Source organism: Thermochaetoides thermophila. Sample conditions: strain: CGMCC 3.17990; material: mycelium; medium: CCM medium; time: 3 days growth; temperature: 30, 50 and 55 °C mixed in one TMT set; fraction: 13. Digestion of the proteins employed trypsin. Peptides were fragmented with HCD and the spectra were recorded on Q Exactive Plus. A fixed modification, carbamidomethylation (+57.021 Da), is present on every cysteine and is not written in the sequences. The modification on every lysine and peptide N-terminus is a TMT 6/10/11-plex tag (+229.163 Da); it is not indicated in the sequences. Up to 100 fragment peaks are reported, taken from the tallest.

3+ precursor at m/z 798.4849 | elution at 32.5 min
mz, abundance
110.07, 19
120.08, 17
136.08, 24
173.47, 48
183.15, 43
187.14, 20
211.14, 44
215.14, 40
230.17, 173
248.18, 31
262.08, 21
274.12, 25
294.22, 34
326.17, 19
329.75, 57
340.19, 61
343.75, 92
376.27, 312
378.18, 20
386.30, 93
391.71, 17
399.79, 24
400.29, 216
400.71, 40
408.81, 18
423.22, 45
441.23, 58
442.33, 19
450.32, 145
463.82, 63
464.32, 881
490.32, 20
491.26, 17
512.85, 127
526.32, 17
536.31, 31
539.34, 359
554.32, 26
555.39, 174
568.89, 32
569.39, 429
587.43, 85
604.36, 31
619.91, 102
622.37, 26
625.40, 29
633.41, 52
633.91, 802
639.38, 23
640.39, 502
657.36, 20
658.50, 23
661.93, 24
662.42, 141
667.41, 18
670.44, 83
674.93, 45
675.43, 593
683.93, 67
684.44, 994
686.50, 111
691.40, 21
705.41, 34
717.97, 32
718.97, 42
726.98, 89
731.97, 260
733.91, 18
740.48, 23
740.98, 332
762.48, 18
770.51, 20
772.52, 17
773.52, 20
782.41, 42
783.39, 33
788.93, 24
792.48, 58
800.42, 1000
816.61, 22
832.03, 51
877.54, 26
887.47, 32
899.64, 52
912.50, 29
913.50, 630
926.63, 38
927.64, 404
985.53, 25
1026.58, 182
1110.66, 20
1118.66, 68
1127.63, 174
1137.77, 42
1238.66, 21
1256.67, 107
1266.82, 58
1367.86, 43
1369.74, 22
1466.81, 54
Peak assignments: y1 +K at 376.27, y2 +Y at 539.34, y3 +T at 640.39, y4 +C at 800.42, y4++ at 400.71, y5 +L at 913.50, y6 +L at 1026.58, y7 +T at 1127.63, y8 +E at 1256.67, y10 +PL at 1466.81, y10++ at 733.91, b1 +K at 587.43, b1++ at 294.22, b2 +V at 686.50, b2++ at 343.75, b3++ +I at 400.29, b4 +Q at 927.64, b4++ at 464.32, b5++ +P at 512.85, b6 +L at 1137.77, b6++ at 569.39, b7 +E at 1266.82, b7++ at 633.91, b8 +T at 1367.86, b8++ at 684.44, b9++ +L at 740.98, b11++ +LC at 877.54, y3-H2O at 622.37, y4-H2O at 782.41, y4-NH3 at 783.39, y4-H2O++ at 391.71, y8-H2O at 1238.66, y11-H2O++ at 788.93, b7-NH3++ at 625.40, b8-H2O++ at 675.43, b9-H2O++ at 731.97, a2 at 658.50, a4 at 899.64, precursor-H2O+++ at 792.48, internal PL-CO at 183.15, internal TL-CO at 187.14, internal PL at 211.14, internal TL at 215.14, internal CT at 262.08, internal LC at 274.12, internal PLE at 340.19, internal PLET at 441.23, internal PLETL at 554.32, Imm-Y at 136.08, whole tag at 230.17
Plausible peptides:
* KVIQPLETLLCTYK	99%
PTMs: only the fixed ones
Molecular formula: C102[13C]12H192N21[15N]3O28S
Precursor mass error: -1.8 ppm
Matched intensity: 82%
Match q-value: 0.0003
Protein match: H/ACA ribonucleoprotein complex subunit CBF5 (CBF5, G0SGK0)
Organism: Chaetomium thermophilum
Observed mass: 2392.433 Da